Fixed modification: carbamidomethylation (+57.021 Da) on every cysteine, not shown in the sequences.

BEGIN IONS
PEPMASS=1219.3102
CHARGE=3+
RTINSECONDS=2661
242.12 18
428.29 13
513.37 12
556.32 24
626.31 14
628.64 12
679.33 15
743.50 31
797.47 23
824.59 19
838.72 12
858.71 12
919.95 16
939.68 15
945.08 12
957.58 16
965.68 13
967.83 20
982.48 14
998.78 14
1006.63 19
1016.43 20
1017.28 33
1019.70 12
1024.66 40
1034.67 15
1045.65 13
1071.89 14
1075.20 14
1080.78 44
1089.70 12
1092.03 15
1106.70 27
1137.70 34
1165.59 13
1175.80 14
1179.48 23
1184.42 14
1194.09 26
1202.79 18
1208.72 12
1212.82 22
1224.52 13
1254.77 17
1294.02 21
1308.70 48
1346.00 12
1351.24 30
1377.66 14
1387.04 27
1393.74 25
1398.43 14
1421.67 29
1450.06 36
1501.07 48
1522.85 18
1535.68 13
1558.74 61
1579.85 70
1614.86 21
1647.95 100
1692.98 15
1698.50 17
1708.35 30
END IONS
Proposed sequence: LQEGIDTGAANSILIKPNQIGTLSDTFDAIELAAR [confident]
Precursor error: -0.5 ppm; Stretches of unproven order: L1-Q2, E3-G4, G8-N11, S12-I13, P17-Q19, T22-L23, S24-D25, T26-D28, A29-R35
Peak assignments:
| m/z | ion |
|---|---|
| 242.12 | b2 |
| 428.29 | b4 |
| 513.37 | a5 |
| 743.50 | y7 |
| 797.47 | b8-NH3 |
| 982.48 | b19++ |
| 1016.43 | y19++ |
| 1080.78 | y20++ |
| 1106.70 | y10 |
| 1194.09 | y22++ |
| 1294.02 | y24++ |
| 1308.70 | y12 |
| 1421.67 | y13 or y27++ |
| 1450.06 | y28++ |
| 1501.07 | y29++ |
| 1522.85 | y14 |
| 1558.74 | y30++ |
| 1579.85 | y15 |
| 1614.86 | y31++ |
| 1692.98 | y16 |
| 1708.35 | y33++ |

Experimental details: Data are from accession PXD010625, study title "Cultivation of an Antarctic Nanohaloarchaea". The sample: run type: fraction series; organism: Candidatus Nanohaloarchaeum antarcticus with Halorubrum lacusprofundi (enrichment co-culture); material: cells (whole cell protein extract); extract: SDS-PAGE gel slice, in-gel trypsin digest; fraction: gel slice 52-95 kDa. Digestion protease: trypsin. Measured on Orbitrap Fusion Lumos. The fragment scans are low resolution (about ±0.5 m/z).